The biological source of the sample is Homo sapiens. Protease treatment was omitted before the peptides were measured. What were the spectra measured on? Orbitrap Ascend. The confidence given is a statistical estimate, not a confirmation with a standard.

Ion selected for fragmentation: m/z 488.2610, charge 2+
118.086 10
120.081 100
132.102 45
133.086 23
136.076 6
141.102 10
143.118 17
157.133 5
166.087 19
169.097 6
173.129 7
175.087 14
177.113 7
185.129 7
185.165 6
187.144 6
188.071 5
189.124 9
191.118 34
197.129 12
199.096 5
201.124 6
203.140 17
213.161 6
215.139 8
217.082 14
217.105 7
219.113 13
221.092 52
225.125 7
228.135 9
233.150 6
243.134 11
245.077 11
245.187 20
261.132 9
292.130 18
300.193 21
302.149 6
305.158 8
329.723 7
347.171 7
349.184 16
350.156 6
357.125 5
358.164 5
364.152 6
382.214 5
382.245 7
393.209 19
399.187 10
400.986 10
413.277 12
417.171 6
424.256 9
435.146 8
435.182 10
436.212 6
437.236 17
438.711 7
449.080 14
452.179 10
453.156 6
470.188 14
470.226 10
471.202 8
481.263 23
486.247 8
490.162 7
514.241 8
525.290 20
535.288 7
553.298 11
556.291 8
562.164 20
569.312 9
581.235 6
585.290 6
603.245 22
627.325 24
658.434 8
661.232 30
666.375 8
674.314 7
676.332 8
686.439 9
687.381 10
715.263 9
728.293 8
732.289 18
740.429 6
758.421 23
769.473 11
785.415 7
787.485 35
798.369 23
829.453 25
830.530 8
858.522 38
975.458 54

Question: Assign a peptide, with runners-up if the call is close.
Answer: SEFAQLPAL - 99%

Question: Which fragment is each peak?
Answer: y1 132.10; y2 203.14; y3 300.19; y4 413.28; b2 217.08; b3 364.15; b6 676.33; y2-H2O 185.13; F immonium 120.08

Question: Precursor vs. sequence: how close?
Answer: Since the calculated m/z is 488.2609, the error works out to +0.2 ppm.

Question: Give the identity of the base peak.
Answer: m/z 120.081 is identified as F immonium, representing the immonium ion of phenylalanine.

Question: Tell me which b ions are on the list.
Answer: b2, b3 and b6.

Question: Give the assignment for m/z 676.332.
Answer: The peak at m/z 676.332 is assigned to b6, which represents the first 6 residues (SEFAQL), charge 1+.